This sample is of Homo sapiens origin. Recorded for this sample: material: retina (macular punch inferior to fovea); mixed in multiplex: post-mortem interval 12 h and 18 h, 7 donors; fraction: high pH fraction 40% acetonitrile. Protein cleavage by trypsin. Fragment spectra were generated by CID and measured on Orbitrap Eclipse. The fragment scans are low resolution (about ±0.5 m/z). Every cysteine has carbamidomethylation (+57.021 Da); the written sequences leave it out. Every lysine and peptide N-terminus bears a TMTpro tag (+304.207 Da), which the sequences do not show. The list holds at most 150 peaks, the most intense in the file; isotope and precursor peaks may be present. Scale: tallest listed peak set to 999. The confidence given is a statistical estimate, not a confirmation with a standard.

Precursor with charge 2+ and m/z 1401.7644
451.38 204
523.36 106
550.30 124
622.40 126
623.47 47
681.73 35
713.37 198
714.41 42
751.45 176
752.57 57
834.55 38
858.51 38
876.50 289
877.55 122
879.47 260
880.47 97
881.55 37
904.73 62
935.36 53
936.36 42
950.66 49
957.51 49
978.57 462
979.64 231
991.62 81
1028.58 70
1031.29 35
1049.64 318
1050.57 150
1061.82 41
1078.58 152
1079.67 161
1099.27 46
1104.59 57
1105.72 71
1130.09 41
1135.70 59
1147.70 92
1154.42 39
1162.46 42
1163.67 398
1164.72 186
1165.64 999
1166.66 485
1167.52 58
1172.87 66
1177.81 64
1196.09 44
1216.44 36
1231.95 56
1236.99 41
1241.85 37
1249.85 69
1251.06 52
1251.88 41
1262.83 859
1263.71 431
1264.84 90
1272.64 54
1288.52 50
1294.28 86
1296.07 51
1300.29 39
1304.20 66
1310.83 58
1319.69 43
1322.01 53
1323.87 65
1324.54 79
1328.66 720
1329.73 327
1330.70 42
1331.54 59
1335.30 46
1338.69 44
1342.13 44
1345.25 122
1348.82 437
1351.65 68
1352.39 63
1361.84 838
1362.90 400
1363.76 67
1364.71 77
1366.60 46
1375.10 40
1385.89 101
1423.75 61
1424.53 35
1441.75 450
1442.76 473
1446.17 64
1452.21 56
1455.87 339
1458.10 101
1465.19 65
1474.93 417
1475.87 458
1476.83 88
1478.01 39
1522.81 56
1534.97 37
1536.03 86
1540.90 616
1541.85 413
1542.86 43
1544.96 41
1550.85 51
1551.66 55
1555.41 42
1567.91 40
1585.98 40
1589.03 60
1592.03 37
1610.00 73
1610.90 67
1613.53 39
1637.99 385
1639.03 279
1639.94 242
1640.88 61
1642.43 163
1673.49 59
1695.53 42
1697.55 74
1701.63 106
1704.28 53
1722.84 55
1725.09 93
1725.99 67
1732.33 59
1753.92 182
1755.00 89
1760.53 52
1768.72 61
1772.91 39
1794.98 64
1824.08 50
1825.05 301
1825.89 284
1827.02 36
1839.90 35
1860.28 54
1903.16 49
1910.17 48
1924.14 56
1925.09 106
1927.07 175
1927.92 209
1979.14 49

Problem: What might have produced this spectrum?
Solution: AFVEQVANVVLYSSDYYVK
Confidence in the match: 0.99
Other possibilities: -

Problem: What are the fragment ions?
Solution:
451.38,y1+
550.30,y2+
713.37,y3+
876.50,y4+
991.62,y5+
1078.58,y6+
1165.64,y7+
1328.66,y8+
1441.75,y9+
1540.90,y10+
1639.94,y11+
1753.92,y12+
1825.05,y13+
1924.14,y14+
523.36,b2+
622.40,b3+
751.45,b4+
879.47,b5+
978.57,b6+
1049.64,b7+
1163.67,b8+
1262.83,b9+
1361.84,b10+
1474.93,b11+
1637.99,b12+
1725.09,b13+
1927.07,b15+
858.51,y4-H2O+
1147.70,y7-H2O+
1423.75,y9-H2O+
1522.81,y10-H2O+
1794.98,b14-NH3+
950.66,a6+
1135.70,a8+
1610.00,a12+
623.47,b3+ M+1
714.41,y3+ M+1
752.57,b4+ M+1
880.47,b5+ M+1
979.64,b6+ M+1
1050.57,b7+ M+1
1164.72,b8+ M+1
1166.66,y7+ M+1
1263.71,b9+ M+1
1329.73,y8+ M+1
1362.90,b10+ M+1
1442.76,y9+ M+1
1475.87,b11+ M+1
1541.85,y10+ M+1
1639.03,b12+ M+1
1640.88,y11+ M+1
1725.99,b13+ M+1
1755.00,y12+ M+1
1825.89,y13+ M+1
1927.92,b15+ M+1

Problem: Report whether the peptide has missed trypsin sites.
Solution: No, none.

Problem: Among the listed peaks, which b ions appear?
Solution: b2, b3, b4, b5, b6, b7, b8, b9, b10, b11, b12, b13 and b15.

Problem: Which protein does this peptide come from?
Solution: S-arrestin (SAG, P10523), residues 243 to 261.